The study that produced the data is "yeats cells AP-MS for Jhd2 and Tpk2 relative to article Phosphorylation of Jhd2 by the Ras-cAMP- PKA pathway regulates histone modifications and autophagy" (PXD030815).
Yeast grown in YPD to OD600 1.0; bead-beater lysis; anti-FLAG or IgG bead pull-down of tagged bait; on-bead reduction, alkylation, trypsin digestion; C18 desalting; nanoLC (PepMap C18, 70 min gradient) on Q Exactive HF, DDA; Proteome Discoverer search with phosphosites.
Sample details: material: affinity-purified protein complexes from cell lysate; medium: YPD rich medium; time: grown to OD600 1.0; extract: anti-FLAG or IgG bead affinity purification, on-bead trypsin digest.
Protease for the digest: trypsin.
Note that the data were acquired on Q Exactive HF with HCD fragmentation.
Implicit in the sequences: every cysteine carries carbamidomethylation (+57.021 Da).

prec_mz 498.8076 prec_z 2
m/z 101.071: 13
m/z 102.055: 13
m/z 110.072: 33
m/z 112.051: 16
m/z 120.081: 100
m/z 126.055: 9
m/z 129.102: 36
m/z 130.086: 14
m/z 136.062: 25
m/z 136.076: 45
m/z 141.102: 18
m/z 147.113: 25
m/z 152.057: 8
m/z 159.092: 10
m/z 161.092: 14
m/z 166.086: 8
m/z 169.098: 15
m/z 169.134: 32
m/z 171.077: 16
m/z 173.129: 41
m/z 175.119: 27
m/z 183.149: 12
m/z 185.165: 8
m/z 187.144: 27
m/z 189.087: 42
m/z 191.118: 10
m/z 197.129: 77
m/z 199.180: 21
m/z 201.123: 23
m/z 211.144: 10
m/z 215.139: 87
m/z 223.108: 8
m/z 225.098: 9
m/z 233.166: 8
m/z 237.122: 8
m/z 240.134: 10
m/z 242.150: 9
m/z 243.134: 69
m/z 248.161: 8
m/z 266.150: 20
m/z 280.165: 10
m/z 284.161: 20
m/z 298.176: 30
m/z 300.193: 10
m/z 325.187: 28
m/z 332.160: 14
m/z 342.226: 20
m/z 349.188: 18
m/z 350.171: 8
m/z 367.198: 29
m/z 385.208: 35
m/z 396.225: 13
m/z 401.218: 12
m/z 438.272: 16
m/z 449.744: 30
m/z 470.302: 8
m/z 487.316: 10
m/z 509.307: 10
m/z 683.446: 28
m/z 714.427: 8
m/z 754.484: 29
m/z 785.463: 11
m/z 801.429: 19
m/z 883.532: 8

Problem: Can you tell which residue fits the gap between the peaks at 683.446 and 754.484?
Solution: The gap comes to 71.038. The residue that fits is alanine (A), residue mass 71.037.

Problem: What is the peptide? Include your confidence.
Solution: LEAPVQIVK
P(correct): 0.99

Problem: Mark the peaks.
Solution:
101.071: imm Q
102.055: imm E
129.102: y1-H2O
130.086: y1-NH3
147.113: y1
215.139: a2
243.134: b2
325.187: int(PVQ)
342.226: y6++
396.225: int(APVQ)
438.272: int(PVQI)
470.302: y4-NH3
683.446: y6
754.484: y7
883.532: y8

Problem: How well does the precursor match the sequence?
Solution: The error is -0.9 ppm relative to the theoretical m/z of 498.8080.

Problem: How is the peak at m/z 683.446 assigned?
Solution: The peak at m/z 683.446 comes from y6, that is, the last 6 residues (PVQIVK), charge 1+.

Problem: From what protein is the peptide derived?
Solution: Small ribosomal subunit protein uS10 (RPS20, P38701), residues 93 to 101.

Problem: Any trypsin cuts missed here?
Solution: Missed sites: 0.